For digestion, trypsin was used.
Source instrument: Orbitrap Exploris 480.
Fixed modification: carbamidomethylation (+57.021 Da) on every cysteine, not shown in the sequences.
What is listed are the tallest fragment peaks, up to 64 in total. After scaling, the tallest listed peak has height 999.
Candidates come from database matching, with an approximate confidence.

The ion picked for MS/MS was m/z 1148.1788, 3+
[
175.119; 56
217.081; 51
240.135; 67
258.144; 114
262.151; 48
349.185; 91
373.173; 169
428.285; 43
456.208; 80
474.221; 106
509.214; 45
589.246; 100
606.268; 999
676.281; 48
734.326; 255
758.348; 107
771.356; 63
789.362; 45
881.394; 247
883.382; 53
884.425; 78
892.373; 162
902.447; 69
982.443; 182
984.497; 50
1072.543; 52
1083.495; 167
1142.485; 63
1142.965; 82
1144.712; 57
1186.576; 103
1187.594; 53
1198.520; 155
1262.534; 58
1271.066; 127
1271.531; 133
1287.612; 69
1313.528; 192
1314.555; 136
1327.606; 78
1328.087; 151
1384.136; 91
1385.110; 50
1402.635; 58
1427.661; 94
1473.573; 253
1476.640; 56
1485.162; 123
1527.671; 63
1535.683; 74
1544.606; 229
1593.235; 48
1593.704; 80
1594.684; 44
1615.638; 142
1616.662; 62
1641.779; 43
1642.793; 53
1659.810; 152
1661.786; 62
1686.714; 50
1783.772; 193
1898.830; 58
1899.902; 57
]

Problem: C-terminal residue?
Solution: R (arginine).

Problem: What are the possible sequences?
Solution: SGLDTN[+0.9840]SLLGSIHTFDPAAACDDTTFQPCSSR, confident

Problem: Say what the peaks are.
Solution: 606.27 = y5; 734.33 = y6; 1473.57 = y12; 881.39 = y7; 1544.61 = y13; 1783.77 = y16; 1313.53 = y11; 982.44 = y8; 373.17 = b4; 1083.50 = y9; 892.37 = y16²⁺; 1198.52 = y10; 1659.81 = b16; 1615.64 = y14; 1271.07 = y23²⁺; 1485.16 = y27²⁺; 258.14 = b3; 474.22 = b5; 589.25 = b6; 1427.66 = y26²⁺; 1384.14 = y25²⁺; 349.19 = y3; 456.21 = b5-H2O; 1327.61 = y24²⁺; 884.43 = b9-H2O; 1535.68 = y28²⁺; 902.45 = b9; 240.14 = b3-H2O; 771.36 = b8-H2O; 1142.49 = y20²⁺; 1262.53 = y23-NH3²⁺; 1476.64 = y27-NH3²⁺; 175.12 = y1; 1642.79 = b16-H2O+i; 883.38 = y16-H2O²⁺; 217.08 = int. DT; 1686.71 = y15; 262.15 = y2; 676.28 = b7; 509.21 = y4; 789.36 = b8; 1641.78 = b16-H2O

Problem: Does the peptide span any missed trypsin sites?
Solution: Missed sites: 0.

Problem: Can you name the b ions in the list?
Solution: b3, b4, b5, b6, b7, b8, b9 and b16.